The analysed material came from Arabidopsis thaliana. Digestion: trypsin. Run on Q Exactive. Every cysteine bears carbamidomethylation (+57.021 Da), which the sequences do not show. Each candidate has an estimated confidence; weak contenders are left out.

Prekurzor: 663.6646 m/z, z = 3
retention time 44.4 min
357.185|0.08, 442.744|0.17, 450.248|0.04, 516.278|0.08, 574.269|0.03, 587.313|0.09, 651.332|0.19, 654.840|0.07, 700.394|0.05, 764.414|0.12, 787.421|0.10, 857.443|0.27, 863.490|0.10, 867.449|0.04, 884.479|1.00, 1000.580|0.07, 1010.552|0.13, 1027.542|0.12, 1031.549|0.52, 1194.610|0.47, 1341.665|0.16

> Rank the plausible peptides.
DQIGSFFYFPSLHFQR (99%)

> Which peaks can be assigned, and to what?
* 450.248 = y3 +FQR
* 587.313 = y4 +H
* 700.394 = y5 +L
* 787.421 = y6 +S
* 884.479 = y7 +P
* 442.744 = y7^2+
* 1031.549 = y8 +F
* 516.278 = y8^2+
* 1194.610 = y9 +Y
* 357.185 = b3 +DQI
* 867.449 = y7-NH3
Probable second peptide in the scan: QGMFVIPFMTR/2 at m/z 663.84, with y5 651.332, y6 764.414, y7 863.490, y8 1010.552